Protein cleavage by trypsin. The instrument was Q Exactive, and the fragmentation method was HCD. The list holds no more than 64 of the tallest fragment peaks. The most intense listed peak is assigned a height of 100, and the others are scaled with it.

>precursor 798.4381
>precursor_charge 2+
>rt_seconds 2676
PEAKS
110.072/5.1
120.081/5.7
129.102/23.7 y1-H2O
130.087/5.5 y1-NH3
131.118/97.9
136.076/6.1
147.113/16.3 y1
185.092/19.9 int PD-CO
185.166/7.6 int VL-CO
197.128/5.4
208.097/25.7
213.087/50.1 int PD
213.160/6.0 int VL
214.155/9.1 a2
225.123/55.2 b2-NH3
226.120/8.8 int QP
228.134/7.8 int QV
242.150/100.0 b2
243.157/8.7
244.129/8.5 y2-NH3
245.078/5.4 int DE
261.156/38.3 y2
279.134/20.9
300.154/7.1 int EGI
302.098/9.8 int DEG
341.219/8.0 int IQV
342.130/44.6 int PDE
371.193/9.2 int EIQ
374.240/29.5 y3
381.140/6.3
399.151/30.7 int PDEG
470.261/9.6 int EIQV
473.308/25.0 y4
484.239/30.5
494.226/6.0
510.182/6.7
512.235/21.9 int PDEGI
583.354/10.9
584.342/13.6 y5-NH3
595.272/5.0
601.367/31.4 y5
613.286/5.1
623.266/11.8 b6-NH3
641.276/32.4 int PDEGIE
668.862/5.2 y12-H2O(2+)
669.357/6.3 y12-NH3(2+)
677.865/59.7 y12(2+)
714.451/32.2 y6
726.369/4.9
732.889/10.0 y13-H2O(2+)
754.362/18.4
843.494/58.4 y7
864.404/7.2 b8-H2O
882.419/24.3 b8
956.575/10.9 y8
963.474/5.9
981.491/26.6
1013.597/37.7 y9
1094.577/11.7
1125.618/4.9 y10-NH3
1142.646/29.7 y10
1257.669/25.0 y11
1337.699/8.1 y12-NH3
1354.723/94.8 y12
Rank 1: LQPDEGIEIQVLNK (prob. 0.99)
Elemental formula: C70H118N18O24; Precursor mass error: +3.1 ppm; Bonds covered: 12 of 13; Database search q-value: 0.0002; Order not shown by the fragments: L1-Q2